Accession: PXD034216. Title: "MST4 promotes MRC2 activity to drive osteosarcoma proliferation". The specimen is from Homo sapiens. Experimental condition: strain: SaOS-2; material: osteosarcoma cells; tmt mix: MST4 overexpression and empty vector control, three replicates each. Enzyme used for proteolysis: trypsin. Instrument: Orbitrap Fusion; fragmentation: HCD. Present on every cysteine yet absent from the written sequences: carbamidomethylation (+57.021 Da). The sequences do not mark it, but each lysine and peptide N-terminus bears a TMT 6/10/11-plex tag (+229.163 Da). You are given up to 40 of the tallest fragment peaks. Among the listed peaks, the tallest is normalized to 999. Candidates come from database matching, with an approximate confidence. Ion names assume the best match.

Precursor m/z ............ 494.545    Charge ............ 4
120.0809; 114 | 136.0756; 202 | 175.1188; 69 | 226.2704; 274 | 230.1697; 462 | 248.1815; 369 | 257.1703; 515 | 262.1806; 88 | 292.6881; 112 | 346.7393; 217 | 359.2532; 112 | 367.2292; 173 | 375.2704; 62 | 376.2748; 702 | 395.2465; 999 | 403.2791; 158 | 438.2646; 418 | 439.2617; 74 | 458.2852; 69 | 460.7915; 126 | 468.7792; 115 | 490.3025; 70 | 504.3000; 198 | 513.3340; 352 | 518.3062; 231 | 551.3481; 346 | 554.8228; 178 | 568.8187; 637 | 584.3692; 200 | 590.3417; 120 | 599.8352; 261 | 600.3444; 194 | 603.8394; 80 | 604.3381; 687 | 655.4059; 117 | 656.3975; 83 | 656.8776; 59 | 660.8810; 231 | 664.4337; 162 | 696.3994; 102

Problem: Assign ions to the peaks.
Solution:
  376.27 y1
  513.33 y2
  257.17 y2(2+)
  584.37 y3
  292.69 y3(2+)
  655.41 y4
  395.25 b3(2+)
  468.78 b4(2+)
  504.30 b5(2+)
  568.82 b6(2+)
  604.34 b7(2+)
  660.88 b8(2+)
  696.40 b9(2+)
  120.08 immonium F
  230.17 whole tag

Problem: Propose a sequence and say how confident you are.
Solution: KSN[Deamidated]FAEALAAHK
Confidence in the match: 0.98

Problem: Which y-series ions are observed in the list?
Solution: y1, y2, y3 and y4.